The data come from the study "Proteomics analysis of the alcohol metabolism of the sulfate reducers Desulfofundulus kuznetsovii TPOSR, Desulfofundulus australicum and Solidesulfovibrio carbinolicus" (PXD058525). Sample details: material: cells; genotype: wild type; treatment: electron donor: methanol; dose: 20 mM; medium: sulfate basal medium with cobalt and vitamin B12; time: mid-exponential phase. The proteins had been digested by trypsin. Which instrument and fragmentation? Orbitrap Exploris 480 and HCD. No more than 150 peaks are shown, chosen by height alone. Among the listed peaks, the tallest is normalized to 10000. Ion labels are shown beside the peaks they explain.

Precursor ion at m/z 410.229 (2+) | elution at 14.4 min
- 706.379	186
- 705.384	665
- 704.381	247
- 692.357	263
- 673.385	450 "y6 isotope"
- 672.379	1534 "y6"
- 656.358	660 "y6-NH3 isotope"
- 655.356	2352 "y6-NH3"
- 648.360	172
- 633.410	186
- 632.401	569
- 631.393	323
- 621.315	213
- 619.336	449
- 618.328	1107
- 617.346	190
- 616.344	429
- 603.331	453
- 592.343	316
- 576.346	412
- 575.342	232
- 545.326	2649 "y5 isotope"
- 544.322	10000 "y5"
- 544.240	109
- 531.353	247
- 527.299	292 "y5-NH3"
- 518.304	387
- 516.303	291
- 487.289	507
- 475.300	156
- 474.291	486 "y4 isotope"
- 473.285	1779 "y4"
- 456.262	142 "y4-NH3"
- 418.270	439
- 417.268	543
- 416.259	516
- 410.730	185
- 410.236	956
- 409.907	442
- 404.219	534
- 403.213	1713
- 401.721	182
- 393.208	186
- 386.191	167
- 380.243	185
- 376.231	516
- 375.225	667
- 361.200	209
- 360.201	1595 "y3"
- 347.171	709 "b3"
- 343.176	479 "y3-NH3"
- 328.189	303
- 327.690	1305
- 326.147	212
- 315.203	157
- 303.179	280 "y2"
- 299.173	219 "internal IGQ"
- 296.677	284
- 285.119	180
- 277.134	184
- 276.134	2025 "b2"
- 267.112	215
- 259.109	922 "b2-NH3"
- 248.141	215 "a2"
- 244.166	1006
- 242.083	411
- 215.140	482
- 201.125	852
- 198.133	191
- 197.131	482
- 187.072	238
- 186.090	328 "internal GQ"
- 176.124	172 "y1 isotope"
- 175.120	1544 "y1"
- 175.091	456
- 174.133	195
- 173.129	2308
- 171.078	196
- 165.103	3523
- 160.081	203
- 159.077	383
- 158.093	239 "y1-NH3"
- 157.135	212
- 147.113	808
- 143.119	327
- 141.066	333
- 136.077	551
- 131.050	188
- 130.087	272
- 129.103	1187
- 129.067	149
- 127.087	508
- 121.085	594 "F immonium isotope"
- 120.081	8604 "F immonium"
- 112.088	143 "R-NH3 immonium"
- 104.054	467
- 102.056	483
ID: FQAIGQR
Posterior probability: 0.99
Share of listed intensity explained: 52%
Bonds covered: 6 of 6
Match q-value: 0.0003
From protein: Glutamate racemase (murI, A0A4P6HNF0)
Position in protein: 247-253
Precursor neutral mass: 818.443 Da
Order not fixed by the main ion series: none